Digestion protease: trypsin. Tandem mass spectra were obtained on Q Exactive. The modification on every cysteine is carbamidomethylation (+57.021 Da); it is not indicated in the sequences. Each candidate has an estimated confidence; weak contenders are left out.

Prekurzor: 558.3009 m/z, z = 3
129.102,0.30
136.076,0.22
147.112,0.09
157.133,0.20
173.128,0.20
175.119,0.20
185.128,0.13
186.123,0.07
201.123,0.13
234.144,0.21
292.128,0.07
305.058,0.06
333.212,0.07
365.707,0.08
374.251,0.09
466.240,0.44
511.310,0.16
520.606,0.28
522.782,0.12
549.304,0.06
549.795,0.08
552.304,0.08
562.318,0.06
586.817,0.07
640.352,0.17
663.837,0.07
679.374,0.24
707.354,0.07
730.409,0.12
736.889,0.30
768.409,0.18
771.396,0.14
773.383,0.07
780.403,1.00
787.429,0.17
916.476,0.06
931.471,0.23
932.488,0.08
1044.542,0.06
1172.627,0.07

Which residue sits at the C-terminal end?
Lysine, written K.

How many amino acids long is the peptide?
Its length is 16 residues.

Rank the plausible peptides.
ISDGKKQEGPATQVSK
P(correct): 99%

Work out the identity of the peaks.
y15(2+) (780.403), y1-H2O (129.102), y14(2+) (736.889), y15(3+) (520.606), y13(2+) (679.374), y2 (234.144), a2 (173.128), y8 (787.429), y15-H2O(2+) (771.396), b2 (201.123), y7 (730.409), y1 (147.112), y7(2+) (365.707), y11(2+) (586.817), y3 (333.212), y11 (1172.627), int GK (186.123), y9 (916.476), y5 (562.318)
Probably co-isolated: ALYQEHAKR [z=2] - y1 (175.119), b2 (185.128), y3 (374.251), y4 (511.310), y5 (640.352), y6 (768.409), y7 (931.471)